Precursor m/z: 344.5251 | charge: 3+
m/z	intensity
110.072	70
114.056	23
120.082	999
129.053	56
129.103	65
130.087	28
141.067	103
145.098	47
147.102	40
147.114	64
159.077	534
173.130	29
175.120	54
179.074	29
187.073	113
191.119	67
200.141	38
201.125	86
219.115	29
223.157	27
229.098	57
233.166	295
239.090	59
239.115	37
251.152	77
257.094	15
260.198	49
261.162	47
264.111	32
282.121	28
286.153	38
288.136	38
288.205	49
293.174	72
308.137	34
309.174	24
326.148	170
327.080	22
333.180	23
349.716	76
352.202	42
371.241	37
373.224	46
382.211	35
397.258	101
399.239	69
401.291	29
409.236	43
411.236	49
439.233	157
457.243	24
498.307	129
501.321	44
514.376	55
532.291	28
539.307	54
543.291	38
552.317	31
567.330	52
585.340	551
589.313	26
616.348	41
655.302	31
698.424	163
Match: DAFLSTHLK
Reliability: 99%
Modified residues: none
Chemical formula: C47H74N12O14
Matched intensity: 74%
Ion assignments:
Imm-F 120.082
y5 585.340
a2 159.077
FL-28 internal 233.166
STH internal 326.148
y6 698.424
LSTH internal 439.233
y4 498.307
b2 187.073
y3 397.258
LS internal 201.125
HL internal 251.152
y6(2+) 349.716
y5(2+) 293.174
Imm-H 110.072
AF-28 internal 191.119
y1-18 129.103
y1 147.114
y5-18 567.330
y2 260.198
FL internal 261.162
THL internal 352.202
TH internal 239.115
STH-18 internal 308.137
LS-28 internal 173.130
AF internal 219.115
y1-17 130.087
HL-28 internal 223.157

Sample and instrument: The sample was sourced from Homo sapiens. Fragmentation = HCD.